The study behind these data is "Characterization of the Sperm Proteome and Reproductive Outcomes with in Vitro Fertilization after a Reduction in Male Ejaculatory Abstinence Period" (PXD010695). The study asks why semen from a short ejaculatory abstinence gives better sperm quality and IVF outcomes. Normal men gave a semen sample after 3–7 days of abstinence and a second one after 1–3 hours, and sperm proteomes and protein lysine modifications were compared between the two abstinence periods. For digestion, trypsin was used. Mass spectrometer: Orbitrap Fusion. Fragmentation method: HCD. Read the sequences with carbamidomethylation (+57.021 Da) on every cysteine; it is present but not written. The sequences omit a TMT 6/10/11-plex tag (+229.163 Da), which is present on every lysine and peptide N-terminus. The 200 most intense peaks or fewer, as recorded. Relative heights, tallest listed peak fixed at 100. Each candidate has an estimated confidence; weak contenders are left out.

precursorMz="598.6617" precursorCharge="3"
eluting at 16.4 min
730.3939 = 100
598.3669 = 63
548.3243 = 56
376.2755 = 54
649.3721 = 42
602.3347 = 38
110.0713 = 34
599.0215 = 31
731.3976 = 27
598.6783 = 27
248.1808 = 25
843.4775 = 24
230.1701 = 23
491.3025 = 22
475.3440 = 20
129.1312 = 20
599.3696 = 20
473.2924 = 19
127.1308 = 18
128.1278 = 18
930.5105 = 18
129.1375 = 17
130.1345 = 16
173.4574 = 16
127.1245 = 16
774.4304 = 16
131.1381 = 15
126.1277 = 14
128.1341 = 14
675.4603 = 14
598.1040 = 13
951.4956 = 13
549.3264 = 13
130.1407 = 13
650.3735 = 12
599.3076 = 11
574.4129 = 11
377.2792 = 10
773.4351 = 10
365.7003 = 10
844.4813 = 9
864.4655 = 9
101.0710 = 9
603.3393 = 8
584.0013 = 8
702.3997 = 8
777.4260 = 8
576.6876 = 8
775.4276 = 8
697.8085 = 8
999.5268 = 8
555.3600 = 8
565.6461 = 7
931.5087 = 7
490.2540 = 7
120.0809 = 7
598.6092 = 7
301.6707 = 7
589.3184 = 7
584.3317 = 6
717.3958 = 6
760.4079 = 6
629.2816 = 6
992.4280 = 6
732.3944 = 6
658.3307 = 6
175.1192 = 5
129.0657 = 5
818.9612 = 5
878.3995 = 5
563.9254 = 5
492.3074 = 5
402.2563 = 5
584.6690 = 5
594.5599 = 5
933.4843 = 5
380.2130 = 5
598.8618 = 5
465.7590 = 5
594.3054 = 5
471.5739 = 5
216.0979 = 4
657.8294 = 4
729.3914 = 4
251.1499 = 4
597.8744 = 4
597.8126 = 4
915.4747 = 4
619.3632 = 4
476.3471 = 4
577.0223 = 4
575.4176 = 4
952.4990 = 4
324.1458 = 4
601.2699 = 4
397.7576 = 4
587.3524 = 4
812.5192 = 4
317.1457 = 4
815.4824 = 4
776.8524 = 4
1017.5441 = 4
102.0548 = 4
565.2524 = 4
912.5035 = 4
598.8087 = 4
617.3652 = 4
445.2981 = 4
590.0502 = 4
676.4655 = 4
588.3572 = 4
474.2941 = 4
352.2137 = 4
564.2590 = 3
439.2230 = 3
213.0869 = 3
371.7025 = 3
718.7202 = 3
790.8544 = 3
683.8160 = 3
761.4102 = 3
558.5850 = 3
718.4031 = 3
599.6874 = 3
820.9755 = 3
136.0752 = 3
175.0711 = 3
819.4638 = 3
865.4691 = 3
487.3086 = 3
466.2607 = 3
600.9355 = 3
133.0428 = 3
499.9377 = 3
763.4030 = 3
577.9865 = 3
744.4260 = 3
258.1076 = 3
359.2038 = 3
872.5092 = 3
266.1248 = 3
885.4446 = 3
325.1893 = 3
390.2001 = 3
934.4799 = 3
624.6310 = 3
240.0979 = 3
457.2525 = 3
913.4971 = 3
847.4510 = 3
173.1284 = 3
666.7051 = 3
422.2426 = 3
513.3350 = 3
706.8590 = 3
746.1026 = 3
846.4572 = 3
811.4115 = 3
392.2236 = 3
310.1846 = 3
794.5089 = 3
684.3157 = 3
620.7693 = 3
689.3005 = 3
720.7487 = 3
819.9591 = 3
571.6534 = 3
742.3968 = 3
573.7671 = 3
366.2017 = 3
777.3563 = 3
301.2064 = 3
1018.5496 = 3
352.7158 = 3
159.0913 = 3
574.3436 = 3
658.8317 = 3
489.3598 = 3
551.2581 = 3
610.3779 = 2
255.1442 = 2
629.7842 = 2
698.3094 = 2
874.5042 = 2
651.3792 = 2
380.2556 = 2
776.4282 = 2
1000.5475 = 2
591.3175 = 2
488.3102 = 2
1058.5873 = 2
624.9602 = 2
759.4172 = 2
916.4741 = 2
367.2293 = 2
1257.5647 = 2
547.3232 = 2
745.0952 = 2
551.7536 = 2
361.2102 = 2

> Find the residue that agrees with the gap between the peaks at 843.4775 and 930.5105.
Here the gap is 87.0330, a match for serine (S) with its residue mass of 87.0320.

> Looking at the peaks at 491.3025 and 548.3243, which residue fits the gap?
The residue mass of glycine (G) is 57.0215, which matches the gap of 57.0218.

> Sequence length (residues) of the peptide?
Length: 13 residues.

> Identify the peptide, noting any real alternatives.
ATAEQISSQTGN[+0.9840]K (confidence 99%)

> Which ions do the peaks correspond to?
imm. Q at 101.0710 | imm. E at 102.0548 | reporter ion at 126.1277 | reporter ion at 127.1245 | reporter ion at 127.1308 | reporter ion at 128.1278 | reporter ion at 128.1341 | reporter ion at 129.1312 | reporter ion at 129.1375 | reporter ion at 130.1345 | reporter ion at 130.1407 | reporter ion at 131.1381 | internal-SS at 175.0711 | internal-SQ at 216.0979 | cleaved tag at 230.1701 | internal-EQ-H2O at 240.0979 | internal-EQ at 258.1076 | b1 at 301.2064 | internal-SQT at 317.1457 | y4++ at 325.1893 | y1 at 376.2755 | y1 isotope at 377.2792 | y5-H2O++ at 380.2130 | b2 at 402.2563 | a3 at 445.2981 | b3 at 473.2924 | b3 isotope at 474.2941 | y2 at 491.3025 | y2 isotope at 492.3074 | y3 at 548.3243 | y3 isotope at 549.3264 | a4 at 574.3436 | b4 at 602.3347 | b4 isotope at 603.3393 | y4 at 649.3721 | y4 isotope at 650.3735 | y4 2nd isotope at 651.3792 | a5 at 702.3997 | b5 at 730.3939 | b5 isotope at 731.3976 | b5 2nd isotope at 732.3944 | y5-H2O at 759.4172 | y5-NH3 at 760.4079 | y5-NH3 isotope at 761.4102 | y5 at 777.4260 | a6 at 815.4824 | b6 at 843.4775 | b6 isotope at 844.4813 | y6-H2O at 846.4572 | y6 at 864.4655 | y6 isotope at 865.4691 | b7-H2O at 912.5035 | b7 at 930.5105 | b7 isotope at 931.5087 | y7-H2O at 933.4843 | y7-H2O isotope at 934.4799 | y7 at 951.4956 | y7 isotope at 952.4990 | b8-H2O at 999.5268 | b8 at 1017.5441 | b8 isotope at 1018.5496

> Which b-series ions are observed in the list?
b1, b2, b3, b4, b5, b6, b7 and b8.